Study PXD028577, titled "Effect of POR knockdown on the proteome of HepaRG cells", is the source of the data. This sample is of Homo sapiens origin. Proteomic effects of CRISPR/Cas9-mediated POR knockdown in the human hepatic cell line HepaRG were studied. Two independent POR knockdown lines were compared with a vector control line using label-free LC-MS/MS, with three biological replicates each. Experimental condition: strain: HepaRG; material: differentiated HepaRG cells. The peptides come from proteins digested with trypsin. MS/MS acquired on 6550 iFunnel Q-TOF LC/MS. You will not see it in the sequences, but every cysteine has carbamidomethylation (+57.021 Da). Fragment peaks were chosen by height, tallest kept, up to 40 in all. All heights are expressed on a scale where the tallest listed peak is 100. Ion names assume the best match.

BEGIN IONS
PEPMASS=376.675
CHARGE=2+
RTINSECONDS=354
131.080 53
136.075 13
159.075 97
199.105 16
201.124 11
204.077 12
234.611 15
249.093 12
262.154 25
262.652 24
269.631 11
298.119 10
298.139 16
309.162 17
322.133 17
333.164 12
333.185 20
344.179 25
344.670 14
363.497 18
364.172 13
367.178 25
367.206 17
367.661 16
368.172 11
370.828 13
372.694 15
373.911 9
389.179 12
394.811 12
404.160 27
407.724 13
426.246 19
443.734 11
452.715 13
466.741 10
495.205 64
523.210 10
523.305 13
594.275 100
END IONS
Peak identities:
y(3)	364.172
y(4)	495.205
y(5)	594.275
y(6)^2	333.164
b(2)	159.075
b(4)	389.179
a(2)	131.080
Hits: {"SAVMGCK": 0.90}
Modifications: only the fixed ones
Formula: C29H53N9O10S2
Calculated mass: 751.3357 Da
Intensity explained: 41%
Bond coverage: 4 of 6
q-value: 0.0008
Precursor neutral mass: 751.335 Da
Termini: one end was not made by the enzyme